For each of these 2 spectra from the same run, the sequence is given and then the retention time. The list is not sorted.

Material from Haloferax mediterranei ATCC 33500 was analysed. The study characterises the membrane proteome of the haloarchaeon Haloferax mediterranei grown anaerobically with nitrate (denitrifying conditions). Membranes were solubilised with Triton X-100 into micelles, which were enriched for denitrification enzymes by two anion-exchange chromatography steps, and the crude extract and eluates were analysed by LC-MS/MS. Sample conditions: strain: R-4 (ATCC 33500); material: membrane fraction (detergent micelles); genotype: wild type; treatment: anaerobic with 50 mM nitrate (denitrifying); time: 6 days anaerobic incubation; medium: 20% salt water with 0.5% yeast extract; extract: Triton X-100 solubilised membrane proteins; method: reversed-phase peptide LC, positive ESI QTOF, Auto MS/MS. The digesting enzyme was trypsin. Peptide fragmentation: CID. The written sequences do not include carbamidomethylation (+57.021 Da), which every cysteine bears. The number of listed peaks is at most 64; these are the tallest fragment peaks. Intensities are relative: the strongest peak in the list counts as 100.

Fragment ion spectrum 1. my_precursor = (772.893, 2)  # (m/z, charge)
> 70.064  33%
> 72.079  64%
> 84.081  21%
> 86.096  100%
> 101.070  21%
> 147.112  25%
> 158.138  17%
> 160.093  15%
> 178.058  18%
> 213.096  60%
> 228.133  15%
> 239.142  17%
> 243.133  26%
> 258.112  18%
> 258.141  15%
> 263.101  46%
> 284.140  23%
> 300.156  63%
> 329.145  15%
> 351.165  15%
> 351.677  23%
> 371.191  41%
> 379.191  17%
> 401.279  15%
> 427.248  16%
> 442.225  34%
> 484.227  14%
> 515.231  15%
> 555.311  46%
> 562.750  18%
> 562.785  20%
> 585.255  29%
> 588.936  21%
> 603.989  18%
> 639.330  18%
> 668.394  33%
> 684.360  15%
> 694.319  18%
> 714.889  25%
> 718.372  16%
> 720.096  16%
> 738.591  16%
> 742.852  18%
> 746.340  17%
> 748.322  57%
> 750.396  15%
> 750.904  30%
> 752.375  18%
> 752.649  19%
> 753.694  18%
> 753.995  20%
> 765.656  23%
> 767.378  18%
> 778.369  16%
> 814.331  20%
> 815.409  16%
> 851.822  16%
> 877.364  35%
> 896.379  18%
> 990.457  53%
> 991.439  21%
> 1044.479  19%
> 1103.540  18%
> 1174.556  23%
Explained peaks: y2+ at 213.096; y6+ at 585.255; y7+ at 748.322; y8+ at 877.364; y9+ at 990.457; y10+ at 1103.540; y11+ at 1174.556; b3+ at 300.156; b4+ at 371.191; b5+ at 442.225; b6+ at 555.311; b7+ at 668.394; immonium L/I at 86.096
Assignment: ALDAALLEYGDSLGH - 90%
Retention time: 80.5 min

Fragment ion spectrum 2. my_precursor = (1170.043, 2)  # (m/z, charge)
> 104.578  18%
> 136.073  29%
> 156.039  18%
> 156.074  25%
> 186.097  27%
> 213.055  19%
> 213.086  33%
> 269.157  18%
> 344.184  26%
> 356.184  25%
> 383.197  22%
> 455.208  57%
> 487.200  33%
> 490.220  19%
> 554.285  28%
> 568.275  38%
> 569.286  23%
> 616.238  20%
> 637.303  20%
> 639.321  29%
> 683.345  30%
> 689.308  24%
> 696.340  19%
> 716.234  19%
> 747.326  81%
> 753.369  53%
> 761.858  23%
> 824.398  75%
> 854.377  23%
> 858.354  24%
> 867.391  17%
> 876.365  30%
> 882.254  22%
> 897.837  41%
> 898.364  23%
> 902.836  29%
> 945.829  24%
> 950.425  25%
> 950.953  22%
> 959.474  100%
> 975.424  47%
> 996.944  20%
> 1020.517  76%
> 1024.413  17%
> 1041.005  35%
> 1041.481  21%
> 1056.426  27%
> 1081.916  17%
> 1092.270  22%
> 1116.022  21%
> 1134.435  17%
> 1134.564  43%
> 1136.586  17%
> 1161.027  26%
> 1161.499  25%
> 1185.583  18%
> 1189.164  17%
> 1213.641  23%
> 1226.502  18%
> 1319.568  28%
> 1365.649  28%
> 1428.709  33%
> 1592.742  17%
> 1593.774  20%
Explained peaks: y1+ at 156.074; y2+ at 269.157; y3+ at 383.197; y5+ at 568.275; y6+ at 639.321; y7+ at 696.340; y8+ at 753.369; y9+ at 824.398; y11+ at 1020.517; y12+ at 1134.564; y16+ at 1592.742; y19++ at 959.474; y20++ at 1041.005; b6+ at 747.326; b7+ at 876.365; b8+ at 975.424; b11+ at 1319.568; y19-NH3++ at 950.953; b7-H2O+ at 858.354; parent-H2O++ at 1161.027; internal PD at 213.086; immonium Y at 136.073
Assignment: EEYPDIEVTENPVAGGAGQNLH - 99%
Retention time: 66.3 min